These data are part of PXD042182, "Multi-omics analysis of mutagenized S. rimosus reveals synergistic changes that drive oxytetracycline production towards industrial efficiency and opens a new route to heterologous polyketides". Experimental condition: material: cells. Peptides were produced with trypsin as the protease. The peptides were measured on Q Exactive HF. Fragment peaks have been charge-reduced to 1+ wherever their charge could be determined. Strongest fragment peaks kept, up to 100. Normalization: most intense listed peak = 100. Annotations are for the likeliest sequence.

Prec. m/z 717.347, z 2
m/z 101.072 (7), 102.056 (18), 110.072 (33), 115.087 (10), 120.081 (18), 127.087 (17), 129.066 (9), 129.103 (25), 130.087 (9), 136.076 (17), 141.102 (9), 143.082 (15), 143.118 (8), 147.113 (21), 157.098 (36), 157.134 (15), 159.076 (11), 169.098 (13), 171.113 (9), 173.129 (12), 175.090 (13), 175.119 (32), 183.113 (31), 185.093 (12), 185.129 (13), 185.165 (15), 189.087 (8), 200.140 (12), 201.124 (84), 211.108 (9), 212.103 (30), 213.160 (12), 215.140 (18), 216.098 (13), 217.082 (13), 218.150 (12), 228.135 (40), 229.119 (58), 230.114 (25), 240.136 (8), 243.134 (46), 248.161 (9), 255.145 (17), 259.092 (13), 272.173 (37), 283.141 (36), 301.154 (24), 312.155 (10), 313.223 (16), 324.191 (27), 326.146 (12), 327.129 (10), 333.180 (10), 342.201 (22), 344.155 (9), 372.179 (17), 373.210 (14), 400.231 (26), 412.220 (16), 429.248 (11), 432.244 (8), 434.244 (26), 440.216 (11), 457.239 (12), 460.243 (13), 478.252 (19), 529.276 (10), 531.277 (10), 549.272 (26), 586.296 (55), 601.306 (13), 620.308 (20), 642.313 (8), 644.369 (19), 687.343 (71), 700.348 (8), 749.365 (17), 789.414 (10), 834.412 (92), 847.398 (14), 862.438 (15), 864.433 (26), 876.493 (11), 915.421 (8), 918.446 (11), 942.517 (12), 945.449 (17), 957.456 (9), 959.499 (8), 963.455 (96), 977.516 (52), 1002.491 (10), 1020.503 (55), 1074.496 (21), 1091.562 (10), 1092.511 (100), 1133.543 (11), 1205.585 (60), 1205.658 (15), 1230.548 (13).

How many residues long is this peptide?
Residue count: 12.

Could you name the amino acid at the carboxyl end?
Arginine, R.

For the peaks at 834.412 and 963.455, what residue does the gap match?
The separation is 129.043, consistent with glutamate (E) at residue mass 129.043.

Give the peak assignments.
175.119: y1 +R | 272.173: y2 +P | 400.231: y3 +Q | 529.276: y4 +E | 586.296: y5 +G | 687.343: y6 +T | 834.412: y7 +F | 963.455: y8 +E | 1205.585: y10 +LE | 229.119: b2 +EV | 342.201: b3 +L | 255.145: y2-NH3 | 945.449: y8-H2O | 1074.496: y9-H2O | 211.108: b2-H2O | 324.191: b3-H2O | 102.056: a1 | 201.124: a2 | 372.179: int LEE | 101.072: imm(Q) | 120.081: imm(F)

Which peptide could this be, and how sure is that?
#1 EVLEEFTGEQPR - 0.99